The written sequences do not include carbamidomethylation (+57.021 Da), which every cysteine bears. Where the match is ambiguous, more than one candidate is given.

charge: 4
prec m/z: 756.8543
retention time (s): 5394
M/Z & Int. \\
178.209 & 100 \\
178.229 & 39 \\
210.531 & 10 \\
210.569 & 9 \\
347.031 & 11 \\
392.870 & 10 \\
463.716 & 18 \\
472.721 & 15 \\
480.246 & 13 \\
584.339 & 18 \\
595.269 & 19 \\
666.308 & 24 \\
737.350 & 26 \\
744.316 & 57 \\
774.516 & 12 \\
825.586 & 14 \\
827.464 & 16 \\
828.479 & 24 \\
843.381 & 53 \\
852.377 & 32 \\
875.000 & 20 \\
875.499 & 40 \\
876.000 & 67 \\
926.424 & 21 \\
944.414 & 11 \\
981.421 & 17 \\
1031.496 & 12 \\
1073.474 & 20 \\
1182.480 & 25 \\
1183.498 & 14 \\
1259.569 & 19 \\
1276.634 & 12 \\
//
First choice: RELDDDVTESVK[+114.0429]DLLSNEDAADDAFK (confidence 0.90)
Theoretical neutral mass: 3023.3843 Da | Precursor error: +1.2 ppm | Explained intensity: 49% | Backbone bonds with an ion: 12 of 25 | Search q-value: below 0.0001 | Source protein: Sodium-dependent neutral amino acid transporter B(0)AT2 (SLC6A15, Q9H2J7) | Order not fixed by the main ion series: R1-D6, S10-V11, K12-L15, S16-N17, D23-K26
What each peak is:
* 744.32 = b6
* 843.38 = b7
* 852.38 = y8
* 737.35 = y7
* 1182.48 = y11
* 666.31 = y6
* 926.42 = b8-18
* 1073.47 = b9
* 1259.57 = b11
* 595.27 = y5
* 463.72 = b8-18^2
* 584.34 = internal K[+114.0429]DLL
* 981.42 = y9
* 472.72 = b8^2
* 480.25 = y4
* 944.41 = b8

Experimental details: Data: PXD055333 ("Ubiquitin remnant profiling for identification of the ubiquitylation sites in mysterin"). The sample derives from Homo sapiens. Sample conditions: strain: HEK293T; material: cells; genotype: mysterin ATPase mutant (K2426A/K2775A) overexpression; extract: K-ε-GG ubiquitin remnant peptide enrichment. The peptides come from proteins digested with trypsin. Acquired on Orbitrap Fusion Lumos with HCD.